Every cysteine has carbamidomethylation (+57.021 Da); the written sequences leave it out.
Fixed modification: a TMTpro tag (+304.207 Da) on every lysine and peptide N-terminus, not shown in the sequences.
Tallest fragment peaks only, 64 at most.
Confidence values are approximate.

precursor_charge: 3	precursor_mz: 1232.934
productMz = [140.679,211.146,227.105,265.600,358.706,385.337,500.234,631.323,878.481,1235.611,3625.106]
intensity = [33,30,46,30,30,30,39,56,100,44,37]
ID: QLMSNPEMLSQIMENPLVQDMMSNPDLMR
Match probability: 0.60
Competing matches: none close
Explained peaks:
ion	m/z
PE internal	227.105
y5+	631.323
b5+	878.481
b8+	1235.611

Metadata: Derived from Mus musculus. enzyme=trypsin. Measurements were performed with Orbitrap Fusion Lumos as the instrument.